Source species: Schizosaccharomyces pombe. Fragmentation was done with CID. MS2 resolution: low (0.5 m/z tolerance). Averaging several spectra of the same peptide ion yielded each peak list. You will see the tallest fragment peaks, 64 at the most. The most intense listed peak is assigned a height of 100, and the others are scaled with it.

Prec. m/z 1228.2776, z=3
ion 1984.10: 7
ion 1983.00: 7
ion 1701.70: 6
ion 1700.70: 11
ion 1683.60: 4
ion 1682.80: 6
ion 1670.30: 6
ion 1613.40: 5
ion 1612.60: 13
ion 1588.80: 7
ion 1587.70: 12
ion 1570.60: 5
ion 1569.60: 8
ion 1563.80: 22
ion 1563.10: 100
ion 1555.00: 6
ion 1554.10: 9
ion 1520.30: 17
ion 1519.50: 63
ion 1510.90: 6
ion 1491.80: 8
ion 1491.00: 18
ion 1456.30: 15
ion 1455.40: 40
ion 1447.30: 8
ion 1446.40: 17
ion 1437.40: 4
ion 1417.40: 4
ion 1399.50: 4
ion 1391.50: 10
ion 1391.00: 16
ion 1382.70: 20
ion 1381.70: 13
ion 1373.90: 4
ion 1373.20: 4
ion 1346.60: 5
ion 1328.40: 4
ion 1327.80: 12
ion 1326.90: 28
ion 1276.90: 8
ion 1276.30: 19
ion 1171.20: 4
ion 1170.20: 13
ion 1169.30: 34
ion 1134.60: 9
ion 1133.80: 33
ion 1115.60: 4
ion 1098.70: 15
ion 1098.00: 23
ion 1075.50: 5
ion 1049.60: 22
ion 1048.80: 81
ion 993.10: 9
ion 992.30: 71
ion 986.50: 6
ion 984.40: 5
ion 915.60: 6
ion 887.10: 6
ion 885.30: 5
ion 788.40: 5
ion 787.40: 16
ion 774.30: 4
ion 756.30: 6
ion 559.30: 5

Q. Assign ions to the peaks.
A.
- 787.40: y7
- 915.60: y8 +K
- 986.50: y9 +A
- 1115.60: y10 +E
- 887.10: y16++
- 1983.00: y18 +PI
- 992.30: y18++
- 1048.80: y19++ +L
- 1098.00: y20++ +V
- 1133.80: y21++ +A
- 1169.30: y22++ +A
- 1276.30: y24++ +DV
- 1326.90: y25++ +T
- 1391.00: y26++ +Q
- 1455.40: y27++ +E
- 1491.00: y28++ +A
- 1519.50: y29++ +G
- 1563.10: y30++ +S
- 1612.60: y31++ +V
- 1075.50: y31+++
- 774.30: b9
- 1346.60: b14
- 1587.70: b17 +AAV
- 1700.70: b18 +L
- 1381.70: y26-H2O++
- 1446.40: y27-H2O++
- 1399.50: b15-H2O
- 1569.60: b17-H2O
- 1682.80: b18-H2O
- 1554.10: b31++ or y30-H2O++
- 788.40: y7 iso1
- 1588.80: b17 iso1
- 1701.70: b18 iso1
- 1984.10: y18 iso1

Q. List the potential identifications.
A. GDATDVSGAEQTDVAAVLPITQEAVEEAKPITEEAK
Reliability: confident, 99%

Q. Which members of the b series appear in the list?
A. b9, b14, b17 and b18.

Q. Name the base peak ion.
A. The peak at m/z 1563.10 belongs to y30++, i.e. the last 30 residues (SGAEQTDVAAVLPITQEAVEEAKPITEEAK), charge 2+.

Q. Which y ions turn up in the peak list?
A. y7, y8, y9, y10, y16, y18, y19, y20, y21, y22, y24, y25, y26, y27, y28, y29, y30 and y31.